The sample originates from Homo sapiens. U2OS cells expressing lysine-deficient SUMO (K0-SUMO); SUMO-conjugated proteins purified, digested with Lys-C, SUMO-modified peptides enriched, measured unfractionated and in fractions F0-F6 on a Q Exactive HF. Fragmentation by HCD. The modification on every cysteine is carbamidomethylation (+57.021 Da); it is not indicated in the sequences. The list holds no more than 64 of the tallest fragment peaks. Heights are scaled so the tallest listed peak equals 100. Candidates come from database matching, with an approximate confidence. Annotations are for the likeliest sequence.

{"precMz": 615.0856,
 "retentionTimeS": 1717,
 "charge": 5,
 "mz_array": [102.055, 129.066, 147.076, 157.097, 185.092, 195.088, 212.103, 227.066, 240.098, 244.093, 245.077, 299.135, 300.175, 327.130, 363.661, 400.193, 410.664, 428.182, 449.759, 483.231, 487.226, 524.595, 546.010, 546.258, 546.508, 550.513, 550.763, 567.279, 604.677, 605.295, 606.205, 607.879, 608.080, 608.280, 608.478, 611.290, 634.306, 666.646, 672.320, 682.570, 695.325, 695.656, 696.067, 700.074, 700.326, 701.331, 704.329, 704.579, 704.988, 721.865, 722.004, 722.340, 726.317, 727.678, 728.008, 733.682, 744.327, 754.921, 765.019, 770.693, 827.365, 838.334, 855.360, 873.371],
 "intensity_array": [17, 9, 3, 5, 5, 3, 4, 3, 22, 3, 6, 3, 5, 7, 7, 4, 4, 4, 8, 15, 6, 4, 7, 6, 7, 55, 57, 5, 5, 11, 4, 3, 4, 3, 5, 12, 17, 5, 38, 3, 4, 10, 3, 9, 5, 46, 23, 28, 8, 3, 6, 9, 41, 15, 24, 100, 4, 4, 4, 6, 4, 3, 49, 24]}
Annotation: 102.055 (a1), 157.097 (int PS-CO), 185.092 (int PS), 227.066 (int DE-H2O), 240.098 (b2-H2O), 244.093 (int QD), 245.077 (int DE), 299.135 (int PSN), 300.175 (y6^3+), 327.130 (b3-H2O), 363.661 (b6-H2O^2+), 400.193 (int RQD), 428.182 (b7-H2O^2+), 449.759 (y6^2+), 483.231 (b4-H2O), 487.226 (int SRQD), 524.595 (y12^3+), 546.258 (y22^5+), 567.279 (y13^3+), 605.295 (y14^3+), 611.290 (b5-H2O), 634.306 (y15^3+), 672.320 (y16^3+), 701.331 (y17^3+), 721.865 (y11^2+), 726.317 (b6-H2O), 733.682 (y18^3+), 744.327 (b6), 855.360 (b7-H2O), 873.371 (b7)
Possible peptides:
1) EQSRQDEPSNSNQEINSDDRRPQWR 0.90
PTMs: none
Molecular formula: C122H191N45O49
Calculated mass: 3070.3837 Da
Error: +2.6 ppm
Bonds covered: 11 of 24
From protein: Zinc finger protein 106 (ZNF106, Q9H2Y7)
Protein's organism: Homo sapiens
Measured neutral mass: 3070.392 Da
Stretches of unproven order: E1-S3, R4-D6, I15-D19, R20-R25